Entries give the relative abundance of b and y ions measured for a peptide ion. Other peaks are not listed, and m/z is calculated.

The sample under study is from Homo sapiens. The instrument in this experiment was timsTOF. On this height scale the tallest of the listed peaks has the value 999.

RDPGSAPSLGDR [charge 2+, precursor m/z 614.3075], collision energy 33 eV
272.135		714 b2
584.279		257 b6
644.336		346 y6
715.373		430 y7
768.363		999 b8
859.427		117 y9
938.469		128 b10
956.480		128 y10
1053.496		156 b11
1071.506		441 y11

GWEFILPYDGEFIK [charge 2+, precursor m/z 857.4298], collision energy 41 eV
260.197		999 y2
373.151		675 b3
407.265		410 y3
520.219		359 b4
593.329		307 y5
633.303		572 b5
708.356		265 y6
746.387		418 b6
871.420		282 y7
968.472		606 y8
1081.556		726 y9
1194.641		538 y10
1341.709		444 y11
1470.751		452 y12

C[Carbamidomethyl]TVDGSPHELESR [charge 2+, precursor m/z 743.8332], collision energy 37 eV
262.086		547 b2
262.151		738 y2
361.154		658 b3
391.194		595 y3
476.181		436 b4
504.278		999 y4
533.202		420 b5
620.234		611 b6
633.320		476 y5
770.379		412 y6
854.346		71 b8
867.432		626 y7
983.389		619 b9
1011.485		801 y9
1096.473		270 b10
1126.512		198 y10
1225.515		166 b11
1225.581		198 y11
1326.628		159 y12

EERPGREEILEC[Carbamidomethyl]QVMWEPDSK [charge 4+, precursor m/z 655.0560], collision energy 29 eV
446.225		538 y4
492.231		999 b8²⁺
548.773		785 b9²⁺
575.267		758 y5
669.836		503 b11²⁺
749.851		792 b12²⁺
761.339		434 y12²⁺
761.346		917 y6
813.881		620 b13²⁺
854.411		179 b7
863.415		544 b14²⁺
892.387		531 y7
928.935		469 b15²⁺
1021.975		413 b16²⁺

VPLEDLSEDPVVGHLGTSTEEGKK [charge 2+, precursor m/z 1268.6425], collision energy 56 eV
332.229		999 y3
667.366		757 b6
883.441		785 b8
936.463		385 y9
998.468		585 b9
1243.628		599 y12

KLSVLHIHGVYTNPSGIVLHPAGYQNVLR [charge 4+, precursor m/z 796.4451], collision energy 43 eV
251.161		539 y4²⁺
329.218		322 b3
396.722		500 y6²⁺
464.790		624 b8²⁺
493.301		440 b9²⁺
501.314		624 y4
509.277		808 y9²⁺
541.371		631 b5
542.835		683 b10²⁺
577.807		730 y10²⁺
624.367		421 b11²⁺
629.373		342 y5
634.349		460 y11²⁺
678.430		519 b6
731.912		500 b13²⁺
768.936		342 y14²⁺
780.438		710 b14²⁺
791.514		723 b7
792.436		250 y6
812.452		539 y15²⁺
849.458		270 y7
852.465		414 b16²⁺
860.978		999 y16²⁺
918.000		401 y17²⁺
920.495		270 y8
928.573		59 b8
958.541		565 b18²⁺
968.524		394 y18²⁺
1017.548		973 y9
1050.055		874 y19²⁺
1084.663		131 b10
1128.100		322 y21²⁺
1154.607		283 y10
1196.630		388 y22²⁺
1267.691		243 y11
1462.817		138 b13

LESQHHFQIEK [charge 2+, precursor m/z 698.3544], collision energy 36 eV
243.134		982 b2
276.155		802 y2
517.298		700 y4
595.283		367 b5
664.366		999 y5
732.342		572 b6
801.425		802 y6
879.411		444 b7
938.484		538 y7
1007.469		632 b8
1120.553		418 b9
1153.575		222 y9

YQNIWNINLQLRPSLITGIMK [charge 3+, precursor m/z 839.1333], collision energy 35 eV
278.153		452 y2
292.129		565 b2
406.172		578 b3
519.256		591 b4
614.876		446 y11²⁺
705.336		540 b5
792.469		584 y14²⁺
819.378		283 b6
827.447		628 b13²⁺
849.011		320 y15²⁺
906.032		358 y16²⁺
959.559		132 y9
999.072		999 y17²⁺
1055.614		308 y18²⁺
1112.635		320 y19²⁺

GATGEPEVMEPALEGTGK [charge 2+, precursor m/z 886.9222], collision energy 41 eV
416.178		999 b5
491.246		633 y5
604.330		444 y6
642.273		899 b7
741.341		877 b8
772.420		710 y8
872.382		644 b9
901.463		644 y9
1032.503		766 y10
1131.571		555 y11
1169.514		921 b12
1260.614		422 y12
1357.667		411 y13
1486.709		522 y14

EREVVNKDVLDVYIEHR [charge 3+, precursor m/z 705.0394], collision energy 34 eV
408.722		571 y6²⁺
441.220		999 y3
466.235		285 y7²⁺
485.751		504 b8²⁺
514.262		588 b4
535.285		814 b9²⁺
554.305		487 y4
591.828		470 b10²⁺
613.330		92 b5
629.825		462 y10²⁺
649.341		772 b11²⁺
698.875		823 b12²⁺
717.368		588 y5
727.373		420 b6
855.468		336 b7
931.463		453 y7
970.495		403 b8
1044.547		260 y8
1258.643		562 y10

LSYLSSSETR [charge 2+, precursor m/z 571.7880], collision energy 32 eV
405.209		485 y3
492.241		180 y4
564.303		544 b5
579.273		431 y5
666.305		999 y6
779.389		209 y7
942.453		317 y8
1029.485		395 y9

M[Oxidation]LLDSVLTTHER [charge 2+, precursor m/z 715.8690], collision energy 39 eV
261.127		507 b2
374.211		999 b3
489.238		702 b4
542.268		391 y4
576.270		268 b5
643.316		80 y5
756.400		637 y6
788.422		181 b7
855.468		579 y7
942.500		80 y8
1057.527		348 y9
1170.611		427 y10

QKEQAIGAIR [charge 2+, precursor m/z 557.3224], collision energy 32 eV
288.203		231 y2
359.240		69 y3
386.203		206 b3
416.262		412 y4
514.262		81 b4
529.346		999 y5
585.299		74 b5
600.383		656 y6
728.441		661 y7
826.442		142 b8
857.484		511 y8
985.579		102 y9